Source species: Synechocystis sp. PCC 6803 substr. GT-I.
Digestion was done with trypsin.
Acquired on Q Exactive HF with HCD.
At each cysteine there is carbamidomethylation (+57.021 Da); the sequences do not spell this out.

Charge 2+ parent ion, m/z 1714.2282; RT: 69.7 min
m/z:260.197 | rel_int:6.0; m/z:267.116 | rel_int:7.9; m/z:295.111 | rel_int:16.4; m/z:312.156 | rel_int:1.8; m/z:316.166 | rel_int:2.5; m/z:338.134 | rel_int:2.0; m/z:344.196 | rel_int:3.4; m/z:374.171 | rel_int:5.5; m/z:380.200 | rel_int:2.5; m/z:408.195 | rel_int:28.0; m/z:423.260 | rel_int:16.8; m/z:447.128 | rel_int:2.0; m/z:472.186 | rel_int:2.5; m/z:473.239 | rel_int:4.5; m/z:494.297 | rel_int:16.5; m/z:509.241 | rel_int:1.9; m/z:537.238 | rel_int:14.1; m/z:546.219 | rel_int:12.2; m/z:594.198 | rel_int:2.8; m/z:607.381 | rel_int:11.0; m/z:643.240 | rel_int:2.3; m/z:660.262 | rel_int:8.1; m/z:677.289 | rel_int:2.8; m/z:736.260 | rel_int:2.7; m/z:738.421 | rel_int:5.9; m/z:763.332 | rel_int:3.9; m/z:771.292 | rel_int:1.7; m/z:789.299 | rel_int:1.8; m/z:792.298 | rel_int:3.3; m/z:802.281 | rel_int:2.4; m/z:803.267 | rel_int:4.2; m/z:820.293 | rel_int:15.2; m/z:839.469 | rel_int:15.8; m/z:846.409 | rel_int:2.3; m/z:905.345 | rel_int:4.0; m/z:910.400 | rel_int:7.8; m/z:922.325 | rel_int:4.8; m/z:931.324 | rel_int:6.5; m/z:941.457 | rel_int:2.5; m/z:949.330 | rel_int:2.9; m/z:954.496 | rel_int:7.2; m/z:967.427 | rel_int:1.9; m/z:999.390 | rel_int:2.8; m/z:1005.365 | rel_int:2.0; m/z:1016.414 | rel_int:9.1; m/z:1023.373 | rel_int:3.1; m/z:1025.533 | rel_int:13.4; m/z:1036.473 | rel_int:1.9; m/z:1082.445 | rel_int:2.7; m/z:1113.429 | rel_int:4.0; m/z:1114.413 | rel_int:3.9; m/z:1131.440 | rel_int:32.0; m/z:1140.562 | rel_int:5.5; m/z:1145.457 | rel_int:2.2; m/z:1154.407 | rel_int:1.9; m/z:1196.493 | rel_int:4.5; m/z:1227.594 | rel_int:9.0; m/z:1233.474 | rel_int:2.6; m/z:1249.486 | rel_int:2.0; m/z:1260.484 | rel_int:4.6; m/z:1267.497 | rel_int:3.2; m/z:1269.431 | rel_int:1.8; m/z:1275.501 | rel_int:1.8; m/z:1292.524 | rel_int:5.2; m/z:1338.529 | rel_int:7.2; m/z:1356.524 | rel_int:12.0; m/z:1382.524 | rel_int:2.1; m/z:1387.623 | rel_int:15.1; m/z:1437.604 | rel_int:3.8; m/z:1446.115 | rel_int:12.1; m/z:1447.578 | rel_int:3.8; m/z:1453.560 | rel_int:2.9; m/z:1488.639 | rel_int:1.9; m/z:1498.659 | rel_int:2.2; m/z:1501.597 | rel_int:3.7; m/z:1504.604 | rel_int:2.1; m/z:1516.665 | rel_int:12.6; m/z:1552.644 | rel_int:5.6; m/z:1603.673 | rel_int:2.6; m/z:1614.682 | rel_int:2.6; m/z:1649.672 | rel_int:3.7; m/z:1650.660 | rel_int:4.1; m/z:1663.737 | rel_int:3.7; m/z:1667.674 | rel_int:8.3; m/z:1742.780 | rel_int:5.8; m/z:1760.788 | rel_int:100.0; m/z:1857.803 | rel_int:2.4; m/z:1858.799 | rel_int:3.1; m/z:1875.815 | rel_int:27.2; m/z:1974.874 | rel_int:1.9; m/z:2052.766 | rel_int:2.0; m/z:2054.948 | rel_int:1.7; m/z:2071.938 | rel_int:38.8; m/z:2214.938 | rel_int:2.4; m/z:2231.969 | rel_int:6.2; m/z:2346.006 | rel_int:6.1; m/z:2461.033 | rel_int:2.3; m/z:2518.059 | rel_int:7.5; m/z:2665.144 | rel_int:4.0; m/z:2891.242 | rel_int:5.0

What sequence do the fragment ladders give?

The 2+ precursor ion, m/z 1714.2282, has neutral mass 3426.442 Da.

Start at 19.018 (water plus a proton) and follow the y series from the C-terminus:
y2 260.197: +241.179 = tentatively K + L/I, order unknown
y3 423.260: +163.063 = Y
y4 494.297: +71.037 = A
y5 607.381: +113.084 = L/I
y6 738.421: +131.040 = M
y7 839.469: +101.048 = T
y8 954.496: +115.027 = D
y9 1025.533: +71.037 = A
y10 1140.562: +115.029 = D
y11 1227.594: +87.032 = S
y12 1387.623: +160.029 = C(+57.02)
y13 1516.665: +129.042 = E
y14 1663.737: +147.072 = F
y15 1760.788: +97.051 = P
y16 1875.815: +115.027 = D
y17 1974.874: +99.059 = V
y18 2071.938: +97.064 = P
y19 2231.969: +160.031 = C(+57.02)
y20 2346.006: +114.037 = N
y21 2461.033: +115.027 = D
y22 2518.059: +57.026 = G
y23 2665.144: +147.085 = F
y25 2891.242: +226.098 = tentatively E + P, order unknown
Difference between MH+ and the last y ion: 536.21 = a gap, left open

b ladder, starting at 1.007 for a proton, read from the N-terminus:
b2 295.111: +294.104 = tentatively F + M(+15.99), or M + Y, order unknown
b3 408.195: +113.084 = L/I
b4 537.238: +129.043 = E
b6 763.332: +226.094 = tentatively E + P, order unknown
b7 910.400: +147.068 = F
b8 967.427: +57.027 = G
b9 1082.445: +115.018 = D
b10 1196.493: +114.048 = N
b11 1356.524: +160.031 = C(+57.02)
b13 1552.644: +196.120 = tentatively P + V, order unknown
b14 1667.674: +115.030 = D

These steps get as far as [gap 294.104]LE[gap 226.094]FGDNCPVDPFECSDADTMLAY[gap 241.179], leaving the gaps open. Mass does not tell L from I, so L stands for either.

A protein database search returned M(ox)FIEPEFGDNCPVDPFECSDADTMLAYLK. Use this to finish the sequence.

294.104 Da is M(ox)F, whose residues add up to 294.104.
226.094 Da is PE, whose residues add up to 226.095.
241.179 Da is LK, whose residues add up to 241.179.
Peptide mass: 3426.444 Da (calculated).

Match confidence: 0.99
Identified fragments:
260.197 → y2
423.260 → y3
494.297 → y4
607.381 → y5
738.421 → y6
839.469 → y7
954.496 → y8
1025.533 → y9
1140.562 → y10
1227.594 → y11
1387.623 → y12
1516.665 → y13
1663.737 → y14
1760.788 → y15
1875.815 → y16
1974.874 → y17
2071.938 → y18
1036.473 → y18 2+
2231.969 → y19
2346.006 → y20
2461.033 → y21
2518.059 → y22
2665.144 → y23
2891.242 → y25
1446.115 → y25 2+
295.111 → b2
408.195 → b3
537.238 → b4
763.332 → b6
910.400 → b7
967.427 → b8
1082.445 → b9
1196.493 → b10
1356.524 → b11
1552.644 → b13
1667.674 → b14
1498.659 → y13-H2O
1742.780 → y15-H2O
1857.803 → y16-H2O
1858.799 → y16-NH3
2214.938 → y19-NH3
1437.604 → y25-NH3 2+
344.196 → b3-CH4SO
473.239 → b4-CH4SO
1292.524 → b11-CH4SO
1488.639 → b13-CH4SO
1603.673 → b14-CH4SO
1649.672 → b14-H2O
267.116 → a2
380.200 → a3
509.241 → a4
312.156 → internal-PVD
374.171 → internal-PEF
447.128 → internal-GDNC
472.186 → internal-CPVD
546.219 → internal-PEFGD
660.262 → internal-PEFGDN
736.260 → internal-PFECSD